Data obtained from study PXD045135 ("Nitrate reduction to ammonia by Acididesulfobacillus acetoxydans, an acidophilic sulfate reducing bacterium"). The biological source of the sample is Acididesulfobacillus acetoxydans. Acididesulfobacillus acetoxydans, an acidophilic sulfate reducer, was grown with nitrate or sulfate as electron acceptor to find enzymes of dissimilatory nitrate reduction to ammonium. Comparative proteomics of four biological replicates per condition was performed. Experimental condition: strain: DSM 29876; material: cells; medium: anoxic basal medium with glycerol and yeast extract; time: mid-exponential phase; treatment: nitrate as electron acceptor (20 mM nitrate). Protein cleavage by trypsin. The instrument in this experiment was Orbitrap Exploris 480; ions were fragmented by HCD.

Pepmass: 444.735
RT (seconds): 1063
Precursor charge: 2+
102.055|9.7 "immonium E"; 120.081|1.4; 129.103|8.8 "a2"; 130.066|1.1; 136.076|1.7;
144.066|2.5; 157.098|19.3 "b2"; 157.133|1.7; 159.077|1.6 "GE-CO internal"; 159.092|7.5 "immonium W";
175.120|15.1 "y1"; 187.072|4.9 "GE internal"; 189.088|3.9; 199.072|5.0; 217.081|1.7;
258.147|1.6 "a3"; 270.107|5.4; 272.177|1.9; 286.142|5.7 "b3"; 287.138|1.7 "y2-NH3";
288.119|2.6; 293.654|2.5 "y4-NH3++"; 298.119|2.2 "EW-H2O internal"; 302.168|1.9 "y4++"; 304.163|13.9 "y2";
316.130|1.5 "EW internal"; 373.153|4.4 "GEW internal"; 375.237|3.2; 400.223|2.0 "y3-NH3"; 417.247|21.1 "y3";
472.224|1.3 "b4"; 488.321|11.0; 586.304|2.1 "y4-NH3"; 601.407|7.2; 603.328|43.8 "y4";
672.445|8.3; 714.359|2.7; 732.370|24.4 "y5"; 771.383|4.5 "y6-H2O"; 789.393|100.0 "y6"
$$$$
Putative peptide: VGEWIER
ID confidence: very strong
Modified residues: none
Theoretical neutral mass: 887.4501 Da
Explained intensity: 83%
Bond coverage: 6 of 6
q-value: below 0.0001
Protein match: Sulfite reductase (NADPH) (DEACI_0669, A0A8S0X3E4)
Location: 309-315
Organism: Acididesulfobacillus acetoxydans
Observed mass: 887.455 Da
Order not fixed by the main ion series: none
Probable second peptide in the scan: DTAIILSR, 2+, precursor 444.76. Ions: 217.081 [b2], 288.119 [b3], 375.237 [y3], 488.321 [y4], 601.407 [y5], 672.445 [y6]